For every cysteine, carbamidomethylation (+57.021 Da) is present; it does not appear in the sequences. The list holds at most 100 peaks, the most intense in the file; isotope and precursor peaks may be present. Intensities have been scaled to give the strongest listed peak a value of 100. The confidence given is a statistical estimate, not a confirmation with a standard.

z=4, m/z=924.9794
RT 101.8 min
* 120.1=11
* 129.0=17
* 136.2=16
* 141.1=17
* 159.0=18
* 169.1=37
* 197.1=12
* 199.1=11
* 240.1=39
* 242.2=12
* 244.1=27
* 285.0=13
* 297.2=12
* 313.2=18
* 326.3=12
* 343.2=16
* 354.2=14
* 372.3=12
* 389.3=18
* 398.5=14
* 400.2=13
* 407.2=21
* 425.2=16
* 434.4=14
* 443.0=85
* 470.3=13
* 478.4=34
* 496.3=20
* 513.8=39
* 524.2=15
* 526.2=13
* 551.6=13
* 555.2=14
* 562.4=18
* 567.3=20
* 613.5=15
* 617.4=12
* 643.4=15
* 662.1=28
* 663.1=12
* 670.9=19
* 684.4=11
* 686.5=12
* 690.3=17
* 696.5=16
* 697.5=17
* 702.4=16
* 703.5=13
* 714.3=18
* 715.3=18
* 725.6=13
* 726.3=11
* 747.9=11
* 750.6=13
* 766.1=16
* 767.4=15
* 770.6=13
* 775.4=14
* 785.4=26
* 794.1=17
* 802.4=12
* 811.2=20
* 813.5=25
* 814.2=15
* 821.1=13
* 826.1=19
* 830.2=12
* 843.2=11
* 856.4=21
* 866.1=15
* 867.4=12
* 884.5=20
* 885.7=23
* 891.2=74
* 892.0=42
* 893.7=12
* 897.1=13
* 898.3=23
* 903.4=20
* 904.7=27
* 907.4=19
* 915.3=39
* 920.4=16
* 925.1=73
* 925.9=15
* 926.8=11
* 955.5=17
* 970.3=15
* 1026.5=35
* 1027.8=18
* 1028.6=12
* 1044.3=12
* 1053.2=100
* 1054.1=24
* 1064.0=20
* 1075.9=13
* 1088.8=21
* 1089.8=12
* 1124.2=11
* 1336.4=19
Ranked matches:
1. WGVSAAAAVAAAPAAGGAAAPAAEEKTEFDVILTGDGGKK [99%]
Mods: none; Elemental formula: C163H258N44O54; Monoisotopic mass: 3695.8795 Da; Cleavages seen: 13 of 39; Source protein: Large ribosomal subunit protein bL12 (rplL, A0A147J0E5); Protein positions: 30-69; Neutral mass: 3695.888 Da; Residues the ladder does not order: W1-G2, S4-A7, P13-A18, P21-I32, L33-D36, G37-K40
Matched peaks: 1053.2 -> y20(2+) | 443.0 -> b10(2+) | 891.2 -> y28(3+) | 513.8 -> b12(2+) | 1026.5 -> b12 | 478.4 -> b11(2+) | 244.1 -> b2 | 785.4 -> a9 | 813.5 -> b9 | 1088.8 -> y21(2+) | 884.5 -> b10 | 1336.4 -> y28(2+) | 389.3 -> y4 | 714.3 -> b8 | 955.5 -> b11 | 343.2 -> b3 | 643.4 -> b7 | 775.4 -> y8 | 120.1 -> imm F | 1124.2 -> y22(2+)

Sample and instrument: Species in the dataset: Rhizobium sp. Leaf68 and Sphingomonas sp. Leaf257. Protease used: trypsin. The measurements used Orbitrap Fusion as the mass spectrometer and HCD for fragmentation. Fragments were measured at unit resolution, so match them within 0.5 m/z.